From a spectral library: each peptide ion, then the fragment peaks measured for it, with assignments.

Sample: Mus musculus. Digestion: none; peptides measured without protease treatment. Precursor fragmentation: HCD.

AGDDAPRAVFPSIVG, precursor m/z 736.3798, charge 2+
110.072 10
116.071 7
120.081 46 immonium F
126.023 24
127.087 6
129.066 5 b2
129.103 40
130.050 7
132.102 7
136.062 5
136.076 17
145.061 7
147.077 6
155.082 7
157.098 9 y2-H2O
159.077 6
159.092 5
167.082 38
169.098 10
169.134 6
173.129 8
175.108 53 y2
179.049 12
182.082 5
183.150 19
184.074 28
184.170 7
185.093 24
185.165 11
186.124 5
197.129 7
201.124 9
211.145 16
213.160 13
217.134 5
226.119 6
229.119 6
234.178 5
240.135 5
243.134 5
244.093 10 b3
252.171 7
270.182 12 y3-H2O
280.166 26 internal-PSI-H2O
282.182 6
284.161 5
297.157 26
298.177 28 internal-PSI
308.092 14
314.136 5
314.150 21 internal-FPS-H2O
319.243 6
331.206 7
332.161 8 internal-FPS
337.253 16
355.264 8
359.120 7 b4
369.251 9
379.235 5
384.189 6
397.245 14 internal-PSIV
399.204 5
427.213 8 b9^2
430.158 12 b5
450.271 6
459.214 6
462.268 25
472.278 22 y5
475.606 7
479.266 12
480.279 19
486.750 6
500.747 18 b10^2
501.013 7
501.294 15
527.320 10
549.274 13 b11^2
564.316 9
575.798 5
583.785 31 b12-H2O^2
592.790 15 b12^2
619.347 9 y6
626.329 8
640.327 17 b13-H2O^2
642.374 5
649.332 8 b13^2
651.400 6
695.411 10
747.387 5
825.422 8 a9
853.418 55 b9
956.531 6
962.569 6
972.493 17 a10
1000.487 100 b10
1042.606 7 y10
1166.562 59 b12-H2O
1184.573 39 b12
1269.663 18 a13
1297.657 37 b13
Estimated probability: 0.99

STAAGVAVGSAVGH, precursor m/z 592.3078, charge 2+
110.072 9 immonium H
111.081 4
116.071 8
120.081 6
122.028 5
123.045 5
123.081 5
129.103 15
130.050 14
133.061 4
136.076 5
137.096 4
143.082 8
143.118 5
145.061 53
147.077 4
153.066 5
155.082 4
156.077 22 y1
159.117 4
161.092 6 a2
161.096 5
162.022 25
171.077 23 b2-H2O
171.113 6
173.093 3
177.033 18
177.128 5
179.049 100
181.045 5
184.074 3
184.170 4
187.112 7
189.033 9
189.087 9 b2
195.088 3 y2-H2O
197.093 3
197.129 4
198.088 4 internal-GSA-H2O
199.072 7
200.103 5 internal-AAG
205.123 13
207.138 4
213.099 29 y2
213.124 5
213.128 4
216.098 25 internal-GSA
223.133 7
226.119 4
228.135 6 internal-AGV
230.114 3
231.044 6
231.138 30
233.060 29
242.114 35 b3-H2O
245.060 5
249.149 14
251.070 4
260.125 16 b3
261.123 3
263.140 22
267.134 4
271.177 7
274.104 8
281.096 5
291.065 4
298.104 4
299.172 9 internal-AAGV
306.076 6
308.092 93
310.087 6
312.167 11 y3
313.151 3 b4-H2O
315.167 3 internal-AVGS
316.115 9
331.162 5 b4
352.162 7
355.070 6
360.192 4
370.173 10 b5-H2O
377.183 4
383.204 5 y4
388.183 4 b5
391.169 7
402.179 3
409.180 9
427.191 5
451.231 4
459.259 4
469.242 4 b6-H2O
470.236 5 y5
481.201 4
527.258 21 y6
531.221 6
556.233 5
626.327 14 y7
697.364 25 y8
796.433 4 y9
853.454 14 y10
924.492 5 y11
Estimated probability: 0.99

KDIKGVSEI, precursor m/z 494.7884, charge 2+
110.072 4
116.071 7
120.081 5
126.055 4
129.103 100
130.050 9
132.102 55 y1
136.076 5
141.102 4
145.061 5
148.061 5
156.077 4
157.098 5
159.092 4
168.066 4
169.097 13
171.077 5
178.073 16
179.049 8
183.150 20
184.074 5
187.108 6
189.087 19
197.129 20
199.072 8
199.108 4
200.140 3
201.087 11
201.124 5
203.103 5
209.092 5
211.145 29
217.082 49
226.119 14 b2-H2O
227.103 12 b2-NH3
231.098 3
242.187 6
243.134 43 y2-H2O
244.130 18 b2
259.093 4
261.145 5 y2
266.150 7
272.172 5
284.161 13
285.192 5 internal-KGV
295.166 7
298.692 4
307.206 5
308.091 6
313.187 4
330.166 6 y3-H2O
339.203 7 b3-H2O
340.187 5 b3-NH3
342.208 5
348.177 8 y3
350.722 5
351.240 5
355.162 5
357.214 18 b3
363.214 3
373.172 6 internal-GVSE
379.235 17
381.214 59
397.725 4
406.238 6
406.729 10
411.721 4
414.235 7 internal-DIKG
415.243 20
420.235 8 b8-H2O^2
420.726 8 b8-NH3^2
429.241 14 b8^2
438.246 11
471.785 7
477.269 6
483.257 4
485.309 18 b4
485.783 7 parent-H2O^2
486.274 28 parent-NH3^2
501.267 10
513.304 16
542.331 4 b5
600.336 4
613.404 5 a6
614.352 7 y6-H2O
624.372 5 b6-NH3
632.362 15 y6
641.399 19 b6
653.362 4
710.420 3 b7-H2O
723.368 4
728.431 11 b7
729.379 7
745.447 16 y7
839.463 5 b8-H2O
840.444 5 b8-NH3
842.463 4 y8-H2O
857.474 26 b8
860.474 25 y8
875.484 4
Estimated probability: 0.99

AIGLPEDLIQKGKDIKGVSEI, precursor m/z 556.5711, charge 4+
104.108 4
114.092 1 y1-H2O
119.086 1
120.081 3
123.081 2
123.117 1
129.103 12 internal-GV-CO
132.102 17 y1
136.076 1
137.060 2
143.118 39 internal-IG-CO
157.097 1 internal-GV
157.134 100 a2
162.022 2
166.054 29
171.113 9 internal-IG
177.033 1
179.049 9
184.074 12
184.170 4
185.129 28 b2
189.087 2 internal-SE-CO
197.129 3
199.108 13 internal-PE-CO
201.124 2 internal-DL-CO
213.160 2
217.082 7 internal-SE
225.196 1
227.103 12 internal-PE
229.118 3 internal-DL
231.138 1
231.175 2
233.059 2
234.178 5
239.151 2
240.135 3
242.150 27 b3
243.134 6 y2-H2O
249.149 2
249.185 13
253.191 2
257.161 1 internal-QK
291.194 2
308.091 6
326.244 1
327.239 8 a4
337.253 2
342.130 14 internal-PED
342.203 1 internal-DLI
348.177 2 y3
355.234 3 b4
409.180 5
427.219 3
438.300 2
455.214 8 internal-LPED
456.311 6
474.322 3
481.201 1
492.333 2
501.268 1
502.299 7
505.288 2
520.310 23
523.299 1 y10^2
538.321 6
540.303 2
562.802 2
568.297 3 internal-PEDLI
570.654 2
573.981 3
579.985 8
585.989 2
587.347 1 y11^2
608.348 1
611.676 1
612.010 2
617.680 6
623.683 52 y17^3
632.362 3 y6
642.370 2 y12-H2O^2
651.376 1 y12^2
683.391 2
696.357 2 b7
707.918 3 y13^2
745.446 3 y7
756.425 2
761.436 5
764.460 3 y14^2
804.952 3
821.974 8 y15^2
824.452 1
860.472 3 y8
869.474 8
878.481 1
886.495 6 y16^2
914.496 2
926.016 1 y17-H2O^2
935.021 14 y17^2
1045.590 3 y10
1173.687 1 y11
Estimated probability: 0.99